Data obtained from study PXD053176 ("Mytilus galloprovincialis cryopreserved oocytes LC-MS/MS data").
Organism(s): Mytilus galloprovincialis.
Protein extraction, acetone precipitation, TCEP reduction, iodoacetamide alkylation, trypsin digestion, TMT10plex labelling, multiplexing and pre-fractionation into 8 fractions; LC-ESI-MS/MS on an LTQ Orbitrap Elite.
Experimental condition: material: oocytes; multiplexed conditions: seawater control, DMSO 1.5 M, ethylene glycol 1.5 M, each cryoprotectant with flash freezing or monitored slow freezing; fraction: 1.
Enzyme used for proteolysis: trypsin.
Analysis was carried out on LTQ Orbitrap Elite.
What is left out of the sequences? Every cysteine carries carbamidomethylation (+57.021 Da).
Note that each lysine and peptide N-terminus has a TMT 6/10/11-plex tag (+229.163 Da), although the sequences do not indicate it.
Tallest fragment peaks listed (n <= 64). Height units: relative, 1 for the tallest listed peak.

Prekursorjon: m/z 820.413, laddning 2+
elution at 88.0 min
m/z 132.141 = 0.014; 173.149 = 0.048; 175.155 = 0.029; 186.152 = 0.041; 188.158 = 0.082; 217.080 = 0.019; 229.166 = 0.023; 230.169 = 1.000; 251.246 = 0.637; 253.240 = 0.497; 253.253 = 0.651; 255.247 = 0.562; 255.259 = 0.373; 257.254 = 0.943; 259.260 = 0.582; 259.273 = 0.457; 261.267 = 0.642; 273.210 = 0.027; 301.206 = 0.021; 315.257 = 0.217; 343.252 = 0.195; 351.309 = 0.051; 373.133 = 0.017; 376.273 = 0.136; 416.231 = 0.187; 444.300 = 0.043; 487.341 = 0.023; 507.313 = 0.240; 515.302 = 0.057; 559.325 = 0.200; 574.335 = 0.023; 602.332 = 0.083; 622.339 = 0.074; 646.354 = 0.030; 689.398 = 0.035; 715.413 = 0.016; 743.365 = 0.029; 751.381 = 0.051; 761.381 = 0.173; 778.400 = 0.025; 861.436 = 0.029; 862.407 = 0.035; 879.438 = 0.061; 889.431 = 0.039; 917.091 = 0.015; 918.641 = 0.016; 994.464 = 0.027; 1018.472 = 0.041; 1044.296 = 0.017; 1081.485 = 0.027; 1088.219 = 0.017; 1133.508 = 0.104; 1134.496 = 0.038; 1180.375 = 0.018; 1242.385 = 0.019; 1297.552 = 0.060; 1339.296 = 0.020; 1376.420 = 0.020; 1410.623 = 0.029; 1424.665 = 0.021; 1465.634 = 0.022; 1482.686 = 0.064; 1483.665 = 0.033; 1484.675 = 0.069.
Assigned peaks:
230.169: tag ion
315.257: a1
343.252: b1
376.273: y1
444.300: b2
507.313: y2
559.325: b3
622.339: y3
646.354: b4
743.365: b5-H2O
751.381: y4
761.381: b5
861.436: y5-H2O
862.407: y5-NH3
879.438: y5
994.464: y6
1018.472: b7
1133.508: b8
Ranking:
1. ITDSDQEDMK (almost certain)
Elemental formula: C62[13C]8H116N14[15N]2O26S
Monoisotopic mass: 1638.8176 Da
Matched intensity: 29%
Bond coverage: 9 of 9
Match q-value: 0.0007
Species: Mytilus galloprovincialis
Neutral mass: 1638.811 Da
Residues the ladder does not order: none